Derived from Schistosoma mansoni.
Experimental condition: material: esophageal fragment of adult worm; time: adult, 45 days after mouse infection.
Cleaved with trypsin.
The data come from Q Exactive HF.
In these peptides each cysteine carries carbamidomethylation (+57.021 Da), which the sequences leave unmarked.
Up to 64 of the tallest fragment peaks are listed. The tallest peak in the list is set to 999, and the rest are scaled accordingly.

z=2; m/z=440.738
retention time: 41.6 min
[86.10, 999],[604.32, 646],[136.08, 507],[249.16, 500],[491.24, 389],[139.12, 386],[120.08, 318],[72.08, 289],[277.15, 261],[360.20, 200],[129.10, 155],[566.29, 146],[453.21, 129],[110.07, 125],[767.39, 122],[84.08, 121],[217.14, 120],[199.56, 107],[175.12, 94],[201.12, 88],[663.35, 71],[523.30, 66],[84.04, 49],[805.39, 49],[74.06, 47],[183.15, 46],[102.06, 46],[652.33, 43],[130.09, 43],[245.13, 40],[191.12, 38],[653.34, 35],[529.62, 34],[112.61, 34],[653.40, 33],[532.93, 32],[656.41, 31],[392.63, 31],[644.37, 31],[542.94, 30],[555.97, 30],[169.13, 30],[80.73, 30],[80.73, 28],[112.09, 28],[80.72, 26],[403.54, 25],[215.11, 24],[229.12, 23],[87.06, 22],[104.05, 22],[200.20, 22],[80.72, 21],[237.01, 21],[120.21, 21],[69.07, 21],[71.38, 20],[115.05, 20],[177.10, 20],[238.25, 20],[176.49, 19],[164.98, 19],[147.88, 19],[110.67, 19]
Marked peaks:
y1: 175.12
y4: 360.20
y5: 491.24
y6: 604.32
y7: 767.39
b2: 277.15
y2-NH3: 215.11
a2: 249.16
int(IM-CO): 217.14
int(IM): 245.13
immonium L/I: 86.10
immonium M: 104.05
immonium R-NH3: 112.09
immonium Y: 136.08
Possible sequences:
1) LYIMGAGR: high
PTMs: none | Monoisotopic mass: 879.4637 Da | Matched intensity: 56% | Backbone bonds with an ion: 5 of 7 | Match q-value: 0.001 | Protein's organism: Schistosoma mansoni